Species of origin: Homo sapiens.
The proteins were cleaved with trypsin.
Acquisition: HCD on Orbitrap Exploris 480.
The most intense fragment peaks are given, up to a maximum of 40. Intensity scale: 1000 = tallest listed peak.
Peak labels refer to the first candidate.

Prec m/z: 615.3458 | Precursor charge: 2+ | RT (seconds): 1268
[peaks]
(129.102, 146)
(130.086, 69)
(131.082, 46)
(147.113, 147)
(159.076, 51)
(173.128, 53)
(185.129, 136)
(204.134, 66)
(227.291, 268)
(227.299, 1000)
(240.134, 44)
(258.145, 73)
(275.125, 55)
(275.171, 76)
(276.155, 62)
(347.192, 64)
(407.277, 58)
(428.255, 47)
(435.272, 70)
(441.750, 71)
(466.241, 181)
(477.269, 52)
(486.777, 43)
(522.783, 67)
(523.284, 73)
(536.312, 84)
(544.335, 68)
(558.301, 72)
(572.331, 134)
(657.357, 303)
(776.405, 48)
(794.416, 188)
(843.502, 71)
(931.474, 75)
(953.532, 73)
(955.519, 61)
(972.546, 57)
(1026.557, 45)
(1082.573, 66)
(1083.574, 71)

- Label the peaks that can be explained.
  y1-H2O+ = 129.102, y1-NH3+ = 130.086, a2+ = 131.082, y1+ = 147.113, b2+ = 159.076, y2+ = 204.134, b3-H2O+ = 240.134, b3+ = 258.145, y3+ = 275.171, y9++ = 486.777, y10++ = 536.312, y8+ = 843.502, b9+ = 955.519, y9+ = 972.546, b10+ = 1026.557, b11+ = 1083.574

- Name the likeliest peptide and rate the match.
  1. SAVEAERLVAGK	99%

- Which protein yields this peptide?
  Dolichyl-diphosphooligosaccharide--protein glycosyltransferase subunit 1 (RPN1, P04843), residues 565 to 576.

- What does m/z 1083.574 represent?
  mz=1083.574; ion=b11+; description=the first 11 residues (SAVEAERLVAG), charge 1+